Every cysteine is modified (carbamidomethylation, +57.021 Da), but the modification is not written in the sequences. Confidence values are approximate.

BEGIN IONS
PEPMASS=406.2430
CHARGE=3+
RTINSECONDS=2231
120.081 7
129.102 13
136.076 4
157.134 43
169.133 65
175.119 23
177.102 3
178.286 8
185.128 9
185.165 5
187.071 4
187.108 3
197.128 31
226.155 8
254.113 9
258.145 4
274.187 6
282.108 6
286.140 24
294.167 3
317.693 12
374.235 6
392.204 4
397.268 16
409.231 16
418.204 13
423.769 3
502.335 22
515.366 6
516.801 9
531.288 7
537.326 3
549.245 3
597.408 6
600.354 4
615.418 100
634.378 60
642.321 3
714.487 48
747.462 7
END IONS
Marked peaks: [(175.12, "y1 +R"), (409.23, "y3 +PH"), (537.33, "y4 +K"), (634.38, "y5 +P"), (317.69, "y5++"), (747.46, "y6 +L"), (374.24, "y6++"), (423.77, "y7++ +V"), (516.80, "y9++ +AD"), (185.13, "b2 +AI"), (294.17, "y2-H2O"), (392.20, "y3-NH3"), (157.13, "a2"), (286.14, "internal ADV")]
ID: AIADVLPKPHR
How sure: 99%
Modified residues: none | Molecular formula: C55H93N17O14 | Monoisotopic mass: 1215.7088 Da | Intensity explained: 35% | Backbone bonds with an ion: 7 of 10 | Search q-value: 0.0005 | Source protein: DNA topoisomerase 3 (topB, P14294) | Protein positions: 14-24 | Organism: Escherichia coli | Measured neutral mass: 1215.707 Da

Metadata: The biological source of the sample is Escherichia coli. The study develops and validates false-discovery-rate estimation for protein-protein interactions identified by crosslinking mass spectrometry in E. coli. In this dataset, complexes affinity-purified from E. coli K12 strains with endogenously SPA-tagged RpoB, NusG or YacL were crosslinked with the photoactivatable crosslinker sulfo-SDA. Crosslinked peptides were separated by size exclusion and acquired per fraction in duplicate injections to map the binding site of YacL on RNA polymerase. Digestion enzyme: trypsin. MS used: Orbitrap Fusion Lumos.